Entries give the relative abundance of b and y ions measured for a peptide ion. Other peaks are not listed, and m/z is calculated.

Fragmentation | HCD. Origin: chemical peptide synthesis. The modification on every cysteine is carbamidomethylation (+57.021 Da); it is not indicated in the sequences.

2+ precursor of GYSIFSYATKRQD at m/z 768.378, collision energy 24
(221.09) 148 = b(2)+
(262.10) 124 = y(2)+
(308.12) 429 = b(3)+
(418.20) 406 = y(3)+
(421.21) 245 = b(4)+
(546.30) 177 = y(4)+
(558.28) 675 = y(9)++
(568.28) 109 = b(5)+
(614.82) 393 = y(10)++
(637.83) 205 = b(11)++
(647.35) 261 = y(5)+
(658.34) 892 = y(11)++
(701.86) 584 = b(12)++
(718.38) 504 = y(6)+
(739.87) 325 = y(12)++
(881.45) 456 = y(7)+
(968.48) 999 = y(8)+
(1115.55) 970 = y(9)+
(1228.63) 146 = y(10)+
(1315.66) 169 = y(11)+

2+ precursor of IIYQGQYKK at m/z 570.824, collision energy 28
(147.11) 45 = y(1)+
(227.18) 267 = b(2)+
(275.21) 21 = y(2)+
(376.21) 12 = y(6)++
(390.24) 26 = b(3)+
(438.27) 33 = y(3)+
(457.74) 349 = y(7)++
(514.28) 175 = y(8)++
(518.30) 12 = b(4)+
(566.33) 13 = y(4)+
(575.32) 5 = b(5)+
(623.35) 191 = y(5)+
(703.38) 14 = b(6)+
(751.41) 159 = y(6)+
(866.44) 13 = b(7)+
(914.47) 999 = y(7)+
(994.54) 4 = b(8)+
(1027.56) 108 = y(8)+

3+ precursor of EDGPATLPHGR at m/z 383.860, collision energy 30
(175.12) 49 = y(1)+
(185.10) 65 = y(3)++
(232.14) 86 = y(2)+
(233.63) 389 = y(4)++
(245.08) 21 = b(2)+
(290.17) 76 = y(5)++
(340.70) 32 = y(6)++
(369.20) 155 = y(3)+
(376.21) 104 = y(7)++
(424.74) 38 = y(8)++
(466.25) 999 = y(4)+
(579.34) 137 = y(5)+
(680.38) 132 = y(6)+
(751.42) 88 = y(7)+

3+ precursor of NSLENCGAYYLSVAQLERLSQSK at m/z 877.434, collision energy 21
(202.08) 277 = b(2)+
(315.17) 459 = b(3)+
(444.21) 353 = b(4)+
(558.25) 186 = b(5)+
(718.28) 73 = b(6)+
(892.98) 269 = y(15)++
(928.50) 169 = y(16)++
(957.01) 798 = y(17)++
(1037.03) 579 = y(18)++
(1094.05) 957 = y(19)++
(1158.57) 999 = y(20)++
(1215.11) 263 = y(21)++

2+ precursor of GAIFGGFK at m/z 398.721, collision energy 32
(129.07) 125 = b(2)+
(147.11) 328 = y(1)+
(242.15) 96 = b(3)+
(278.15) 18 = y(5)++
(294.18) 249 = y(2)+
(334.69) 13 = y(6)++
(351.20) 197 = y(3)+
(408.22) 698 = y(4)+
(555.29) 999 = y(5)+
(668.38) 169 = y(6)+

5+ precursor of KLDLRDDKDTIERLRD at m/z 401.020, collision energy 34
(134.04) 42 = y(1)+
(242.19) 11 = b(2)+
(280.17) 141 = y(4)++
(290.15) 22 = y(2)+
(301.51) 3 = y(7)+++
(313.70) 6 = b(5)++
(344.69) 164 = y(5)++
(357.21) 90 = b(3)+
(371.22) 50 = b(6)++
(382.55) 102 = y(9)+++
(401.23) 346 = y(6)++
(403.23) 64 = y(3)+
(420.89) 182 = y(10)+++
(428.73) 50 = b(7)++
(451.76) 999 = y(7)++
(459.23) 8 = y(11)+++
(492.78) 7 = b(8)++
(509.27) 790 = y(8)++
(511.27) 47 = y(12)+++
(548.96) 257 = y(13)+++
(550.29) 9 = b(9)++
(559.33) 7 = y(4)+
(573.32) 56 = y(9)++
(587.30) 273 = y(14)+++
(630.83) 13 = y(10)++
(688.34) 11 = y(11)++
(856.45) 14 = b(7)+
(856.47) 14 = b(14)++

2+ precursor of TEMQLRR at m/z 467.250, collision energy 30
(175.12) 999 = y(1)+
(231.10) 563 = b(2)+
(352.21) 909 = y(5)++
(416.73) 142 = y(6)++
(759.38) 354 = b(6)+

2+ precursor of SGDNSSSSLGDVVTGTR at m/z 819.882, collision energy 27
(145.06) 26 = b(2)+
(175.12) 53 = y(1)+
(260.09) 80 = b(3)+
(276.17) 31 = y(2)+
(333.19) 212 = y(3)+
(374.13) 147 = b(4)+
(434.24) 467 = y(4)+
(461.16) 178 = b(5)+
(533.30) 293 = y(5)+
(548.19) 53 = b(6)+
(589.80) 4 = y(12)++
(632.37) 207 = y(6)+
(635.23) 40 = b(7)+
(690.34) 23 = y(14)++
(722.26) 37 = b(8)+
(747.40) 133 = y(7)+
(747.86) 8 = y(15)++
(776.37) 9 = y(16)++
(804.42) 999 = y(8)+
(835.34) 55 = b(9)+
(892.36) 13 = b(10)+
(917.51) 313 = y(9)+
(1004.54) 381 = y(10)+
(1007.39) 44 = b(11)+
(1091.57) 413 = y(11)+
(1106.46) 39 = b(12)+
(1178.60) 361 = y(12)+
(1205.53) 29 = b(13)+
(1265.63) 163 = y(13)+
(1306.58) 10 = b(14)+
(1379.68) 17 = y(14)+
(1464.64) 3 = b(16)+
(1494.70) 3 = y(15)+

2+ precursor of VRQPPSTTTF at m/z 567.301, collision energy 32
(166.09) 862 = y(1)+
(256.18) 218 = b(2)+
(267.13) 999 = y(2)+
(289.67) 61 = b(5)++
(333.19) 113 = b(6)++
(368.18) 42 = y(3)+
(383.71) 85 = b(7)++
(384.24) 531 = b(3)+
(434.24) 40 = b(8)++
(481.29) 134 = b(4)+
(484.76) 51 = b(9)++
(578.34) 26 = b(5)+
(653.31) 73 = y(6)+
(665.37) 471 = b(6)+
(750.37) 235 = y(7)+
(766.42) 750 = b(7)+
(867.47) 801 = b(8)+
(968.52) 309 = b(9)+
(1034.53) 29 = y(9)+